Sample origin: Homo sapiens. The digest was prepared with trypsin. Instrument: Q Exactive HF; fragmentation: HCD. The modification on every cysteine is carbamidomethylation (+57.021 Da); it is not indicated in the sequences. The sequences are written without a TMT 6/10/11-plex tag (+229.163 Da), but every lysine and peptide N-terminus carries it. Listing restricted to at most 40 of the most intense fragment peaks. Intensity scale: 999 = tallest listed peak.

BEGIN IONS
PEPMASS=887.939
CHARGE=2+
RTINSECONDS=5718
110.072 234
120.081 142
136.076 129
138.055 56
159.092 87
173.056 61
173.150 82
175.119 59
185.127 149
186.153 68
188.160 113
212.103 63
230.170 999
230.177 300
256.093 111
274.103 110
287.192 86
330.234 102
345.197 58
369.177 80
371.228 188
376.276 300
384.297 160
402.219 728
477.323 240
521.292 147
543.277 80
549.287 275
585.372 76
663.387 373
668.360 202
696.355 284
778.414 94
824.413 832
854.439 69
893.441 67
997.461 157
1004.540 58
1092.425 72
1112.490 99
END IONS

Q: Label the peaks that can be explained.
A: 376.276 y1 | 477.323 y2 | 663.387 y4 | 778.414 y5 | 893.441 y6 | 287.192 b1 | 402.219 b2 | 549.287 b3 | 696.355 b4 | 997.461 b6 | 1112.490 b7 | 521.292 a3 | 668.360 a4 | 173.056 internal-DG | 120.081 imm F | 159.092 imm W | 230.170 whole tag

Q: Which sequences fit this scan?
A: GDFFWDDGETK
Match confidence: 99%

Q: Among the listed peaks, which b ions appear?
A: b1, b2, b3, b4, b6 and b7.

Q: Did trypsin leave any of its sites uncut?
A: No missed sites.

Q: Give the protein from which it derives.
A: Sucrase-isomaltase, intestinal (SI, P14410), residues 828 to 838.